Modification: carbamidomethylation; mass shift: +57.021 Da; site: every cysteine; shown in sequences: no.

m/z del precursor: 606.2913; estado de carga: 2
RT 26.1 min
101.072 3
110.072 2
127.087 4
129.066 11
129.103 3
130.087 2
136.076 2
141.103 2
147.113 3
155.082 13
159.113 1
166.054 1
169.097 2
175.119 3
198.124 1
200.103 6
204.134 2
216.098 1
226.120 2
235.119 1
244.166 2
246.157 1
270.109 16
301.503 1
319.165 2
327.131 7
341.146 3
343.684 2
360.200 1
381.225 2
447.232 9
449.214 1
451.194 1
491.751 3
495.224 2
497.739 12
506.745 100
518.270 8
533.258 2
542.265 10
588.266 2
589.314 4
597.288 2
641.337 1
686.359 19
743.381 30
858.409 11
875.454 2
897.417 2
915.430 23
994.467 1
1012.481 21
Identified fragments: 175.119: y1 +R; 246.157: y2 +A; 360.200: y3 +N; 447.232: y4 +S; 518.270: y5 +A; 686.359: y7 +PA; 343.684: y7²⁺; 743.381: y8 +G; 858.409: y9 +D; 915.430: y10 +G; 1012.481: y11 +P; 506.745: y11²⁺; 542.265: y12²⁺ +A; 129.066: b2 +GA; 200.103: b3 +A; 897.417: y10-H2O; 449.214: y10-H2O²⁺; 994.467: y11-H2O; 497.739: y11-H2O²⁺; 533.258: y12-H2O²⁺; 451.194: b6-H2O; 101.072: a2; 597.288: precursor-H2O²⁺; 127.087: PG-CO internal; 141.103: AP-CO internal; 155.082: PG internal; 169.097: AP internal; 226.120: APG internal; 270.109: PGD internal; 327.131: PGDG internal; 341.146: APGD internal; 495.224: PGDGPA internal
What it could be: {"GAAPGDGPAASNAR": 0.99}
Mods: none | Molecular formula: C48H78N18O19 | Protein: Signal transducer and activator of transcription (STAT6, A0A8V1A4W2) | Residues the ladder does not order: G1-A2, P8-A9

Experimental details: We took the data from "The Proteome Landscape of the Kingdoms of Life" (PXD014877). Recorded for this sample: organism: Gallus gallus; fraction: high-pH fraction 7. Enzymatic digestion was performed using trypsin. Setup: Q Exactive, HCD.